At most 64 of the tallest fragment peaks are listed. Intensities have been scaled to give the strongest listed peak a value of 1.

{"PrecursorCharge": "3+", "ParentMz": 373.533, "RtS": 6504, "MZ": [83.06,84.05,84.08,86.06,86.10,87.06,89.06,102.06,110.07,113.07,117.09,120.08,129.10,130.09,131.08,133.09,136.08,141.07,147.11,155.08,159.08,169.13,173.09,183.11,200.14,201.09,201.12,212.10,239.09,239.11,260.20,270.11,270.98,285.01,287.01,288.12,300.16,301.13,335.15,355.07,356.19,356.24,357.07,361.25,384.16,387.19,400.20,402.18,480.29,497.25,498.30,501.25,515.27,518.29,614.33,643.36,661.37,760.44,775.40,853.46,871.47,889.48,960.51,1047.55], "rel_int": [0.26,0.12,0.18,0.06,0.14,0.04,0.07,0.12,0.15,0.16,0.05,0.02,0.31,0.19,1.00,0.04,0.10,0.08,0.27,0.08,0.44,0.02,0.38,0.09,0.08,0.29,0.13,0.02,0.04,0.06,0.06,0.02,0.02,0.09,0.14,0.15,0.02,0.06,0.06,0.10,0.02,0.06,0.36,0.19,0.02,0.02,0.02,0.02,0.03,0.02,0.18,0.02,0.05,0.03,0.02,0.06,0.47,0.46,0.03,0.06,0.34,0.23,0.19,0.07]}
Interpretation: ASAEVYHTLK, confident, 99%
Calculated mass: 1117.5768 Da
Bond coverage: 9 of 9
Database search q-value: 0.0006
Protein match: Enolase (eno, P48285)
Protein positions: 181-190
Species: Helicobacter pylori
Neutral mass: 1117.577 Da
Identified fragments: 147.11: y1, 260.20: y2, 361.25: y3, 498.30: y4, 661.37: y5, 760.44: y6, 889.48: y7, 960.51: y8, 1047.55: y9, 159.08: b2, 129.10: y1-H2O, 130.09: y1-NH3, 480.29: y4-H2O, 643.36: y5-H2O, 871.47: y7-H2O, 515.27: y9-H2O^2, 141.07: b2-H2O, 212.10: b3-H2O, 131.08: a2, 173.09: int(AE-CO), 201.09: int(AE), 239.11: int(HT), 270.11: int(SAE-H2O), 288.12: int(SAE), 300.16: int(AEV), 301.13: int(YH), 384.16: int(YHT-H2O), 387.19: int(SAEV), 400.20: int(VYH), 402.18: int(YHT), 501.25: int(VYHT), 84.05: immonium E-H2O, 84.08: immonium K-NH3, 86.10: immonium L/I, 102.06: immonium E, 110.07: immonium H, 136.08: immonium Y

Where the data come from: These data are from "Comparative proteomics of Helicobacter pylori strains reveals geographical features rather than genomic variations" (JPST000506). Recorded for this sample: organism: Helicobacter pylori. Proteins were proteolysed with trypsin.